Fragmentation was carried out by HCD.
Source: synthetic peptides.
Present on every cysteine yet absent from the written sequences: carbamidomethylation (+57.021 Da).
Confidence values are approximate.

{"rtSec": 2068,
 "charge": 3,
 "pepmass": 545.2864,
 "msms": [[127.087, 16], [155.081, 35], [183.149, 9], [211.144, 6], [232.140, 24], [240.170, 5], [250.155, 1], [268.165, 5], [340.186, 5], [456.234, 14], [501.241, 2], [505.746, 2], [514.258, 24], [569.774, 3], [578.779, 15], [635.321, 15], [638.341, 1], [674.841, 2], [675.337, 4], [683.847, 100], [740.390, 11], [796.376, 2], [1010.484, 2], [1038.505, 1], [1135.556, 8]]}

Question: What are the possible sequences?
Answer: {"GPLPLEPICRGPDGR": "99%"}

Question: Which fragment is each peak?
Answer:
a2+ 127.087
b2+ 155.081
internal PL-CO 183.149
internal PL 211.144
y2+ 232.140
a3+ 240.170
b3-H2O+ 250.155
b3+ 268.165
internal PLE 340.186
y12+++ 456.234
y5+ 501.241
y9-NH3++ 505.746
y9++ 514.258
y10-H2O++ 569.774
y10++ 578.779
y11++ 635.321
y12-H2O++ 674.841
y12-NH3++ 675.337
y12++ 683.847
y13++ 740.390
y9-NH3+ 1010.484